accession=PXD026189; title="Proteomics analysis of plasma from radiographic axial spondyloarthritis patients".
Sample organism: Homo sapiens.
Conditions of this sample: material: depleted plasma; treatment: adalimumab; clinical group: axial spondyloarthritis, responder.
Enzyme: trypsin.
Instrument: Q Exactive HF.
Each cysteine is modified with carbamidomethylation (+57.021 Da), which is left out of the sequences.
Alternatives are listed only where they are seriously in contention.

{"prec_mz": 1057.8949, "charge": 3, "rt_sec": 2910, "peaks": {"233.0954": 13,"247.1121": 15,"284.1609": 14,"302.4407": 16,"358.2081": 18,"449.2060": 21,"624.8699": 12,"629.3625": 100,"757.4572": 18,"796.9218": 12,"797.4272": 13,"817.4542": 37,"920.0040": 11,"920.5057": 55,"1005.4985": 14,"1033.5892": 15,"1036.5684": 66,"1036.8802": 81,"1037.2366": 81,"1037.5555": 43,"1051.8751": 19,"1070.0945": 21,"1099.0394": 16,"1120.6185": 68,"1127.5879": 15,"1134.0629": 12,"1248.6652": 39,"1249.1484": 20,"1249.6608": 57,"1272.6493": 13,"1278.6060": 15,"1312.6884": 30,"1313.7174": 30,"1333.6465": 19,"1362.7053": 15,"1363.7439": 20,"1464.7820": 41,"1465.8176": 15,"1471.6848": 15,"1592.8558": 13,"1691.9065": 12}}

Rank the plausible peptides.
TTVM(ox)VKNEDSLVFVQTDKSIYKPGQTVK
Chance of being right: 99%

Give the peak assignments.
  284.1609 b3-H2O
  449.2060 b4
  624.8699 y11 2+
  629.3625 y6
  757.4572 y7
  796.9218 y14 2+
  797.4272 y14 2+ isotope
  920.0040 y16 2+
  920.5057 y8
  1033.5892 y9
  1051.8751 p-H2O 3+
  1120.6185 y10
  1248.6652 y22 2+
  1312.6884 y23 2+
  1333.6465 b12
  1363.7439 y12
  1464.7820 y13
  1592.8558 y14
  1691.9065 y15

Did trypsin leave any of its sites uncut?
Cleavage was missed after K6 and K18, for a total of 2.

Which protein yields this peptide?
Alpha-2-macroglobulin (A2M, P01023), residues 118 to 145.

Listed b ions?
b4 and b12.